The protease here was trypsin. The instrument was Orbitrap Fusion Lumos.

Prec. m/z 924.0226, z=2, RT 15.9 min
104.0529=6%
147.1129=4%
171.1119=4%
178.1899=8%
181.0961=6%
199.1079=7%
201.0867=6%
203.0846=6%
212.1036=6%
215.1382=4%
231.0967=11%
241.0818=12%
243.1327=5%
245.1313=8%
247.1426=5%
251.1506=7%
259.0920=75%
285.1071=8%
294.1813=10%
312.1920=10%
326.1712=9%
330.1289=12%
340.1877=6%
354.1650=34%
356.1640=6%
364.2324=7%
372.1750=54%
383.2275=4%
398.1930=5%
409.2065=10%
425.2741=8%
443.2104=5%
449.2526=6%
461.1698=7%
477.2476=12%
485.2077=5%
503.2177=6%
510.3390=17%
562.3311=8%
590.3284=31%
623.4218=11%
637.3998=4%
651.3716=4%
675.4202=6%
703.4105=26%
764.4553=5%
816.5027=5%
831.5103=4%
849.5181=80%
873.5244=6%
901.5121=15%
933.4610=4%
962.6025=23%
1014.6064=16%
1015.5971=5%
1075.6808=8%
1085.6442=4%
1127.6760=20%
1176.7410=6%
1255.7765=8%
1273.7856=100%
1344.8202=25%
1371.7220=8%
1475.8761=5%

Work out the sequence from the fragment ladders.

Taking the precursor at m/z 924.0226 with its charge of 2+, we get a neutral mass of 1846.031 Da.

y ladder, starting at 19.018 for water plus a proton, read from the C-terminus:
y1 147.1129: +128.0951 = K
y(n) 510.3390: +363.2261 = unidentified residues
y(n) 623.4218: +113.0828 = L/I
y(n) 849.5181: +226.0963 = a gap, perhaps E + P
y(n) 962.6025: +113.0844 = L/I
y(n) 1075.6808: +113.0783 = L/I
y(n) 1176.7410: +101.0602 = T
y(n) 1273.7856: +97.0446 = P
y(n) 1344.8202: +71.0346 = A
y(n) 1475.8761: +131.0559 = M
MH+ minus the last y ion: 371.16 = unidentified residues

b ladder, starting at 1.007 for a proton, read from the N-terminus:
b2 259.0920: +258.0847 = possibly E + E
b3 372.1750: +113.0830 = L/I
b4 503.2177: +131.0427 = M

Putting the steps together: [258.0847 Da]LMAPTLL[226.0963 Da]L[363.2261 Da]K. This is not a full sequence. L stands for leucine or isoleucine, which have the same mass.

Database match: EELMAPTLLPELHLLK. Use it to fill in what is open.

258.0847 = EE (calculated 258.085)
226.0963 = PE (calculated 226.095)
363.2261 = HLL (calculated 363.227)
Total: 1846.027 Da calculated, 1846.031 Da from the precursor.

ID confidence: 0.99
Peak annotations:
104.05: imm M
147.11: y1
171.11: internal PT-CO
181.10: internal PT-H2O
199.11: internal PT
203.08: internal MA
215.14: internal TL
231.10: a2
241.08: b2-H2O
243.13: internal EL
245.13: internal LM
251.15: internal LH
259.09: b2
294.18: internal PTL-H2O
312.19: internal PTL
340.19: internal LPE
354.17: b3-H2O
364.23: internal LHL
372.18: b3
383.23: internal APTL
425.27: internal PTLL
477.25: internal PELH
485.21: b4-H2O
503.22: b4
510.34: y4
590.33: internal PELHL
623.42: y5
637.40: y11++
651.37: internal PTLLPE
703.41: internal PELHLL
831.51: y7-H2O
849.52: y7
962.60: y8
1075.68: y9
1176.74: y10
1255.78: y11-H2O
1273.79: y11
1344.82: y12
1475.88: y13